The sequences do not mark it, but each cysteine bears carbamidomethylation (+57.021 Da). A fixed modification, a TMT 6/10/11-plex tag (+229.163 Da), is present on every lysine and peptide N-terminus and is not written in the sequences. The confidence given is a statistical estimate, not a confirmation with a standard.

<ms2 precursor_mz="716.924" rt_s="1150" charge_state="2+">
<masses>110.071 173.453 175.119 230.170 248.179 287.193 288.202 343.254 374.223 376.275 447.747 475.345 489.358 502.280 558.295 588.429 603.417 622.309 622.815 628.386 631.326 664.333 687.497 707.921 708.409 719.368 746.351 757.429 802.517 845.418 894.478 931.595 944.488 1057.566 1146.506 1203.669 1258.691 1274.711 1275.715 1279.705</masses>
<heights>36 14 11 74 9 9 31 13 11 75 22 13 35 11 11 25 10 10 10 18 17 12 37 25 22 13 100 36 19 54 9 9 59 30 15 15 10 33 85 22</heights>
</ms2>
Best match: GSQEDVVIK
Match probability: 0.99
Modifications: only the fixed ones
Theoretical neutral mass: 1431.8339 Da
Cleavages seen: 8 of 8
Observed mass: 1431.833 Da
Order not fixed by the main ion series: none
Fragment ions: 230.170: cleaved tag; 287.193: b1; 374.223: b2; 376.275: y1; 489.358: y2; 502.280: b3; 588.429: y3; 631.326: b4; 687.497: y4; 707.921: precursor-H2O++; 708.409: precursor-NH3++; 746.351: b5; 802.517: y5; 845.418: b6; 944.488: b7; 1057.566: b8

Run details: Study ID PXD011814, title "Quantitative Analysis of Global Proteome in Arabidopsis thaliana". Sample species: Arabidopsis thaliana. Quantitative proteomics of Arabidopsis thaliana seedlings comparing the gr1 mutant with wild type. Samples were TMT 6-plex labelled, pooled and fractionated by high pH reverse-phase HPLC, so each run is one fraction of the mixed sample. Conditions of this sample: material: seedling. Digestion protease: trypsin. Mass spectrometer: Q Exactive. Fragmentation method: HCD.